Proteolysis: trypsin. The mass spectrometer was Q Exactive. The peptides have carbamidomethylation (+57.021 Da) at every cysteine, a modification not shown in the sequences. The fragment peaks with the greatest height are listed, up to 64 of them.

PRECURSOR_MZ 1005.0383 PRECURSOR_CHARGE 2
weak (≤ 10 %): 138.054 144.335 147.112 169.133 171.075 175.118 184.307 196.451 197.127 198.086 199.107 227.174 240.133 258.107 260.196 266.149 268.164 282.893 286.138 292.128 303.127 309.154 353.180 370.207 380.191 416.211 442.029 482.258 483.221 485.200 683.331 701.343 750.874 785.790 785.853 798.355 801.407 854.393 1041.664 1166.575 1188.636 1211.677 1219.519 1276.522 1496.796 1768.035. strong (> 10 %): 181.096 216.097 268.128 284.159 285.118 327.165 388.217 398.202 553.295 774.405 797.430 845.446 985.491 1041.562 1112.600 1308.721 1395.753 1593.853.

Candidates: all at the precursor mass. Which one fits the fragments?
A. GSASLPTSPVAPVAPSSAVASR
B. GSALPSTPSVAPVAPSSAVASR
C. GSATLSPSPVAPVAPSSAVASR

A

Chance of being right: 99%
Explained peaks: 169.133 -> PV-CO internal, 175.118 -> y1, 181.096 -> PT-H2O internal, 197.127 -> PV internal, 198.086 -> b3-H2O, 199.107 -> PT internal, 216.097 -> b3, 266.149 -> SPV-H2O internal, 268.128 -> PTS-H2O internal, 268.164 -> PVA internal, 284.159 -> SPV internal, 285.118 -> b4-H2O, 286.138 -> PTS internal, 303.127 -> b4, 388.217 -> a5, 398.202 -> b5-H2O, 416.211 -> b5, 482.258 -> PTSPV internal, 553.295 -> PTSPVA internal, 683.331 -> b8-H2O, 701.343 -> b8, 774.405 -> y8, 797.430 -> y17(2+), 845.446 -> y9, 1041.562 -> y11, 1112.600 -> y12, 1211.677 -> y13, 1308.721 -> y14, 1395.753 -> y15, 1496.796 -> y16, 1593.853 -> y17